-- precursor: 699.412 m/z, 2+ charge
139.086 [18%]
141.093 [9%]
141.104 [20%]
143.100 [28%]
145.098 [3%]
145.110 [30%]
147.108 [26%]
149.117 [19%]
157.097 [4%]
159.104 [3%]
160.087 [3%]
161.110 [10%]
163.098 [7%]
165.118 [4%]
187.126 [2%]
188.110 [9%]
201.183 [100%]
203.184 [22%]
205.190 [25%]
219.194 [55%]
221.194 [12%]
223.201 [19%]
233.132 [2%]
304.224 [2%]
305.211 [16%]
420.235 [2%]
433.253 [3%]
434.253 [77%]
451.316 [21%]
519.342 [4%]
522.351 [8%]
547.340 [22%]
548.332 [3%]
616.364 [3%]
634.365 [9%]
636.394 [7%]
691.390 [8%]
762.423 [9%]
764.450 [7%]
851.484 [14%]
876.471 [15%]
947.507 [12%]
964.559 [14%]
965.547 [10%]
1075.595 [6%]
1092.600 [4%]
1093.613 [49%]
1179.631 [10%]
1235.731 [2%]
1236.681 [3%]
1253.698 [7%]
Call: (itraq8)-EISGANAK(itraq8) (confidence 99%)
Matched intensity: 32% | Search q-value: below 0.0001 | Residues the ladder does not order: none
Interpreted peaks:
- 451.316: y1
- 522.351: y2
- 636.394: y3
- 764.450: y5
- 851.484: y6
- 964.559: y7
- 434.253: b1
- 547.340: b2
- 634.365: b3
- 691.390: b4
- 762.423: b5
- 876.471: b6
- 947.507: b7
- 616.364: b3-H2O
- 519.342: a2
- 305.211: cleaved tag

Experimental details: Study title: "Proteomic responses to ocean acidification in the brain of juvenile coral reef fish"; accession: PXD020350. The sample under study is from Acanthochromis polyacanthus. Proteins were cut into peptides with trypsin. Spectra were acquired on Q Exactive HF.